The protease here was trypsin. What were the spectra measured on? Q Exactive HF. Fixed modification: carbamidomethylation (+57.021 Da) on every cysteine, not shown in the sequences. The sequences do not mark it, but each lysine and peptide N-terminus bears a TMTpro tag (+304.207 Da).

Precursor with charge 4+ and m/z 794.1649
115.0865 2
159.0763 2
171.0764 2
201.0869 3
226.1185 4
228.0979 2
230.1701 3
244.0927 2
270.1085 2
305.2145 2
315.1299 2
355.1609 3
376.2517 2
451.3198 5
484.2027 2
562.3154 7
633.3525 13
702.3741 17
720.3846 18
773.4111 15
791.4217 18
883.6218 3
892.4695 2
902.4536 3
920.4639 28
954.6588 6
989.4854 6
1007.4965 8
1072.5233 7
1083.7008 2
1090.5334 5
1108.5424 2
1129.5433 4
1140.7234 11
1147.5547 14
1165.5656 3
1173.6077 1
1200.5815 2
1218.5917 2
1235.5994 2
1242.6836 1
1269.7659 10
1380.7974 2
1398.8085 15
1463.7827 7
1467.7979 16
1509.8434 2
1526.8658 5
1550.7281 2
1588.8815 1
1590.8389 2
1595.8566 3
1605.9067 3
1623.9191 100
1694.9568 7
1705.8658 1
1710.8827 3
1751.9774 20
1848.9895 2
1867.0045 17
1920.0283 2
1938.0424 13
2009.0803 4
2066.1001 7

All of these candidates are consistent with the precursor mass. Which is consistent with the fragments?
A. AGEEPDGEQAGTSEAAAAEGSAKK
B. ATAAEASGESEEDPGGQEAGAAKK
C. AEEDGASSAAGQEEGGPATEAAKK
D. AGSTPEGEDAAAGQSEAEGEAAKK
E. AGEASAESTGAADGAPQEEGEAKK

E
Ion types: b and y; matched: 5 for A, 4 for B, 4 for C, 4 for D and 25 for E.

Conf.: high, 99%
Ions assigned:
- y1, 451.3198
- y2, 883.6218
- y3, 954.6588
- y4, 1083.7008
- y5, 1140.7234
- y6, 1269.7659
- y7, 1398.8085
- y8, 1526.8658
- y9, 1623.9191
- y10, 1694.9568
- y11, 1751.9774
- y12, 1867.0045
- y13, 1938.0424
- y14, 2009.0803
- y15, 2066.1001
- b1, 376.2517
- b3, 562.3154
- b4, 633.3525
- b5, 720.3846
- b6, 791.4217
- b7, 920.4639
- b8, 1007.4965
- b9, 1108.5424
- b10, 1165.5656
- b15, 1550.7281
- y7-H2O, 1380.7974
- y8-NH3, 1509.8434
- y9-H2O, 1605.9067
- y12-H2O, 1848.9895
- y13-H2O, 1920.0283
- b5-H2O, 702.3741
- b6-H2O, 773.4111
- b7-H2O, 902.4536
- b8-H2O, 989.4854
- b9-H2O, 1090.5334
- b10-H2O, 1147.5547
- b11-H2O, 1218.5917
- a7, 892.4695
- int(AS), 159.0763
- int(EA), 201.0869
- int(PQ), 226.1185
- int(ADG), 244.0927
- int(GAAD), 315.1299
- int(PQE), 355.1609
- int(PQEE), 484.2027
- tag ion, 305.2145